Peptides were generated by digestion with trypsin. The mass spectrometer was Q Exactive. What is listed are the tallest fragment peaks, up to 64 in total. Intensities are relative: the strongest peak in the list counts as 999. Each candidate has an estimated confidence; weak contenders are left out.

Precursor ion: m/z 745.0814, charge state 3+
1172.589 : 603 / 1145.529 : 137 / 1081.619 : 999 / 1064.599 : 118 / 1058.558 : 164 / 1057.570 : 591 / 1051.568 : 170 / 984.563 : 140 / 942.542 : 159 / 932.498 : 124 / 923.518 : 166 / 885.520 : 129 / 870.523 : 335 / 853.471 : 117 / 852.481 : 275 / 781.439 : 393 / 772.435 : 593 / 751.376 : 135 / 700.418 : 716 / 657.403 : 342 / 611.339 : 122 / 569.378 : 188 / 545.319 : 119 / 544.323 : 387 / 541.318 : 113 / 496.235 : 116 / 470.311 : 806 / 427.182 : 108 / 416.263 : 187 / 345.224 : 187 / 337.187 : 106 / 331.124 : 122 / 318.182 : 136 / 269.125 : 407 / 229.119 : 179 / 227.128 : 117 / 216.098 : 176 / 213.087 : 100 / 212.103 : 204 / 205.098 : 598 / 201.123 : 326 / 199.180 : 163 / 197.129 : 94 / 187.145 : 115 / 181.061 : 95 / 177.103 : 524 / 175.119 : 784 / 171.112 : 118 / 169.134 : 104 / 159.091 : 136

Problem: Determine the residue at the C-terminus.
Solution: The residue is arginine (R).

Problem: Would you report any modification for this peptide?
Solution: No, there is none to report.

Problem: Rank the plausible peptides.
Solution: FGGVHLGIAAQTPNGLMVPVVR (prob. 99%)

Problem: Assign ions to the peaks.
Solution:
169.134: internal VP-CO
171.112: internal LG
175.119: y1
177.103: a2
197.129: internal VP
205.098: b2
212.103: internal PN
269.125: internal PNG
470.311: y4
541.318: y10^2
569.378: y5
611.339: b6
700.418: y6
781.439: b8
852.481: b9
870.523: y8
923.518: b10
984.563: y9
1051.568: b11
1064.599: y10-NH3
1081.619: y10